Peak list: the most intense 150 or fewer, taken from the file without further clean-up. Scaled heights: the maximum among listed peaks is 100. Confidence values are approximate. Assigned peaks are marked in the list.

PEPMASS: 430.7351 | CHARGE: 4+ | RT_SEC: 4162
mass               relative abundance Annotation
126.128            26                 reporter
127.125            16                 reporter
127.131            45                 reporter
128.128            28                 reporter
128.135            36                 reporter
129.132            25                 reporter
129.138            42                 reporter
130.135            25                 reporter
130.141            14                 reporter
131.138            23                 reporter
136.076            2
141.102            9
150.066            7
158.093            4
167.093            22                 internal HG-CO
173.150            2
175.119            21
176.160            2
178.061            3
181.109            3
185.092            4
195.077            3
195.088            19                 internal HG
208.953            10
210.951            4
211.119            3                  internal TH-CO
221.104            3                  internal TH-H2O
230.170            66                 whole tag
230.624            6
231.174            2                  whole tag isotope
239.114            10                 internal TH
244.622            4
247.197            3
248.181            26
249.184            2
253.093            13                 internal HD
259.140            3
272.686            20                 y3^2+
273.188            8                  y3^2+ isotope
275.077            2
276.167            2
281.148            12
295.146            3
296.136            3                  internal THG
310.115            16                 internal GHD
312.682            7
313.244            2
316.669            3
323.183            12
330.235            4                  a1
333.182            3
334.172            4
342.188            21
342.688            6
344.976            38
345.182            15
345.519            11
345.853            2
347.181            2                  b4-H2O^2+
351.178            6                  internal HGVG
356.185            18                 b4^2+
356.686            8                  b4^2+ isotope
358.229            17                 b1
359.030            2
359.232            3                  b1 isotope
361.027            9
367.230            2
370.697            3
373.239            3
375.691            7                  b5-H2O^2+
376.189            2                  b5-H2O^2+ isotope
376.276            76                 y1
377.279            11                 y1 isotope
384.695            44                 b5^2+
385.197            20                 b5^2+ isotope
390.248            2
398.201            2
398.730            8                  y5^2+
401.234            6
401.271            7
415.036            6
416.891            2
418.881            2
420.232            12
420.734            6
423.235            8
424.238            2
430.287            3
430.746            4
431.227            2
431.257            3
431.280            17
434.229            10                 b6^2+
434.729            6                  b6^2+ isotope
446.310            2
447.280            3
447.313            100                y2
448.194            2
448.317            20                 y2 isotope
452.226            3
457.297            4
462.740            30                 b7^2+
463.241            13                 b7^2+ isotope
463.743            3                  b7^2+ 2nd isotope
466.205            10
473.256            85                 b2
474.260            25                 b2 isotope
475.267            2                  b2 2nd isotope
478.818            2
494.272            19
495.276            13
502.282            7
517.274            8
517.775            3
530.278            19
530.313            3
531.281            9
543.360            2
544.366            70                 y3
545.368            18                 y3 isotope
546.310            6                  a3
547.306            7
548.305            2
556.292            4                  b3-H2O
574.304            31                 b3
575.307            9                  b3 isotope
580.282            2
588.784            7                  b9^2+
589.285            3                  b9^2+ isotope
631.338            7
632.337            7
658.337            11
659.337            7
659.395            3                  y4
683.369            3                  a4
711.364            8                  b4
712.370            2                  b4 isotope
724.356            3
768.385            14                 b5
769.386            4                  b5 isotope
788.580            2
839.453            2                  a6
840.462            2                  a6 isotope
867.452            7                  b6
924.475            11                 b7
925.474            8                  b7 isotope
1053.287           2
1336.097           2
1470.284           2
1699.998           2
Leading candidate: (+229.16)-QDTHGVGHDPAK(+229.16) 99%
Chemical formula: C68[13C]8H120N20[15N]2O23
Calculated mass: 1718.9106 Da
Error: +0.4 ppm
Matched intensity: 69%
Backbone bonds with an ion: 11 of 11
Source protein: G patch domain-containing protein 4 (GPATCH4, Q5T3I0)
Species: Homo sapiens

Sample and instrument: Sample: Homo sapiens. The sample: material: lung tissue; clinical group: never-smoker lung adenocarcinoma without EGFR or ALK alteration; extract: tryptic peptides, high-pH reversed-phase fraction, global proteome; fraction: 19. Digest: trypsin. Precursors were fragmented using HCD; instrument: Q Exactive.